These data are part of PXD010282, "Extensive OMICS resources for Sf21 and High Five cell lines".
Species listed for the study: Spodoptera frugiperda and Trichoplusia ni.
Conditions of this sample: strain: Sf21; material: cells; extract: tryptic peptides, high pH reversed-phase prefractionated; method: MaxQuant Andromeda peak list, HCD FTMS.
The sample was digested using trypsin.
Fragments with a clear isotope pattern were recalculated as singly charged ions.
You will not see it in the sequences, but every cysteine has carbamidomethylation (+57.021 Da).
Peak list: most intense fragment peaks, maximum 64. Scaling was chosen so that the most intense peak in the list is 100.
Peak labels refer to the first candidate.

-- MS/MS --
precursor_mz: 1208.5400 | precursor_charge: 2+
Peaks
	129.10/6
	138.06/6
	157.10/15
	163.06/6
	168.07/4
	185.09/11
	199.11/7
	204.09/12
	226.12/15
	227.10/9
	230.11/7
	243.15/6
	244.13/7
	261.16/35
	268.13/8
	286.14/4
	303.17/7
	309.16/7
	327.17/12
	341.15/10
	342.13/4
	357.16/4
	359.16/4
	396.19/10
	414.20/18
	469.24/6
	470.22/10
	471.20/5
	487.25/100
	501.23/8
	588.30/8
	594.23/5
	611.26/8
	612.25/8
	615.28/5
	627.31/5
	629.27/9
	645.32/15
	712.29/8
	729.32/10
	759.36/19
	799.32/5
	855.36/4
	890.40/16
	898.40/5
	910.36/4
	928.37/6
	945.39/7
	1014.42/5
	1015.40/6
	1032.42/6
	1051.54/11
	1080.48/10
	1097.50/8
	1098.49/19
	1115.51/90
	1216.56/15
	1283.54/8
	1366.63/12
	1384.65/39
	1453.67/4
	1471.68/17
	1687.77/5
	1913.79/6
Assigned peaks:
- 261.16: y2+ +NK
- 487.25: y4+ +PE
- 588.30: y5+ +T
- 645.32: y6+ +G
- 759.36: y7+ +N
- 890.40: y8+ +M
- 1115.51: y10+ +PQ
- 1216.56: y11+ +T
- 1384.65: y13+ +PA
- 1471.68: y14+ +S
- 1687.77: y16+ +SE
- 185.09: b2+ +SP
- 286.14: b3+ +T
- 414.20: b4+ +Q
- 501.23: b5+ +S
- 615.28: b6+ +N
- 729.32: b7+ +N
- 945.39: b9+ +SE
- 1032.42: b10+ +S
- 129.10: y1-H2O+
- 243.15: y2-H2O+
- 244.13: y2-NH3+
- 469.24: y4-H2O+
- 470.22: y4-NH3+
- 627.31: y6-H2O+
- 1097.50: y10-H2O+
- 1098.49: y10-NH3+
- 1366.63: y13-H2O+
- 1453.67: y14-H2O+
- 268.13: b3-H2O+
- 396.19: b4-H2O+
- 712.29: b7-NH3+
- 799.32: b8-NH3+
- 928.37: b9-NH3+
- 1014.42: b10-H2O+
- 1015.40: b10-NH3+
- 1283.54: b13-H2O+
- 157.10: a2+
- 199.11: int(PT)
- 226.12: int(PQ)
- 227.10: int(PE)
- 230.11: int(TQ)
- 309.16: int(PTQ-H2O)
- 327.17: int(PTQ)
- 341.15: int(PEN)
- 357.16: int(PQM)
- 471.20: int(PQMN)
- 629.27: int(PQMNGT)
Peptide call: SPTQSNNSESPATPQMNGTPENK
Match probability: 99%
Next best: n/a
PTMs: none | Theoretical neutral mass: 2415.0608 Da | Mass error: +1.9 ppm | Explained intensity: 86% | Backbone bonds with an ion: 16 of 22 | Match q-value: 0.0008